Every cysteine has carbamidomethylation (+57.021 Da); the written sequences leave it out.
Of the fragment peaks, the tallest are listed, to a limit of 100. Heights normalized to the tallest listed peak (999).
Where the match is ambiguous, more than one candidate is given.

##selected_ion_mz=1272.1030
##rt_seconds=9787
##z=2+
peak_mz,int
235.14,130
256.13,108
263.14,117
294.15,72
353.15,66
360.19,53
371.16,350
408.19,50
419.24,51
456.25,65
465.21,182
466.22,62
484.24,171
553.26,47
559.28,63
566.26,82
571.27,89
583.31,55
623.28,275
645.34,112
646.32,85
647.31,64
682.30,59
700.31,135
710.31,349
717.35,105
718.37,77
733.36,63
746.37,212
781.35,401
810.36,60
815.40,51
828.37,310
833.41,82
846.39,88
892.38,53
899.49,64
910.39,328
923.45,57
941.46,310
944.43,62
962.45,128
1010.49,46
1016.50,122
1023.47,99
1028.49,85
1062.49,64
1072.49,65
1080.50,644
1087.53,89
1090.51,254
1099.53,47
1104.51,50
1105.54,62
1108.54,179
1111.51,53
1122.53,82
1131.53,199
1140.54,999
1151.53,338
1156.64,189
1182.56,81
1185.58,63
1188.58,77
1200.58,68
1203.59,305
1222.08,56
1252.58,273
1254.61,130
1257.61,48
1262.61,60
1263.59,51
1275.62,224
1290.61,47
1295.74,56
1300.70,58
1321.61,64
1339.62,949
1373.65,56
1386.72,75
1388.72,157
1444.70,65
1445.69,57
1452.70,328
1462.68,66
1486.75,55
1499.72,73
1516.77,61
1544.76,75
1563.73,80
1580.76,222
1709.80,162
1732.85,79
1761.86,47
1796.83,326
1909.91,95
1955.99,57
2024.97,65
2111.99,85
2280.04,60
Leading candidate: VYPSADLSEQISTAGLEASGTGNM(+15.99)K isolated at M+1 99%
Modified residues: oxidation on M24
Calculated monoisotopic mass: 2541.1905 Da
Bonds covered: 21 of 24
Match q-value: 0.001
Observed mass: 2542.191 Da (M+1 peak)
Order taken from the database: S4-D6, M24-K25
Fragment assignments: 1140.54 [y23++], 1339.62 [y14+], 1080.50 [y11+], 781.35 [y8+], 371.16 [internal PSAD], 710.31 [y7+], 1151.53 [y12+], 910.39 [y9+], 1452.70 [y15+], 1796.83 [y18+], 1203.59 [b11+], 623.28 [y6+], 1252.58 [y13+], 1090.51 [b10+], 1275.62 [y14-CH4SO+], 1580.76 [y16+], 746.37 [b7+], 1131.53 [y23-H2O++], 465.21 [y4+], 1108.54 [y23-CH4SO++], 484.24 [internal PSADL], 1709.80 [y17+], 235.14 [a2+], 962.45 [b9+], 1016.50 [y11-CH4SO+], 263.14 [b2+], 256.13 [internal PSA], 717.35 [y8-CH4SO+], 1023.47 [y10+], 1909.91 [y19+], 571.27 [internal PSADLS], 1087.53 [y12-CH4SO+], 846.39 [y17-H2O++], 646.32 [y7-CH4SO+], 566.26 [y5+], 833.41 [b8+], 1563.73 [y16-NH3+], 1188.58 [y13-CH4SO+], 718.37 [a7+], 294.15 [y2+], 1072.49 [b10-H2O+], 1444.70 [b14-H2O+], 1321.61 [y14-H2O+], 1062.49 [y11-H2O+], 559.28 [y6-CH4SO+], 1185.58 [b11-H2O+], 1262.61 [precursor-H2O++], 1445.69 [b14-NH3+], 1373.65 [b13-H2O+], 1222.08 [y24++], 360.19 [b3+], 892.38 [y9-H2O+], 408.19 [y3+], 1290.61 [b12+], 1761.86 [b17+]

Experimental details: enzyme=trypsin. The measurements used Q Exactive as the mass spectrometer and HCD for fragmentation.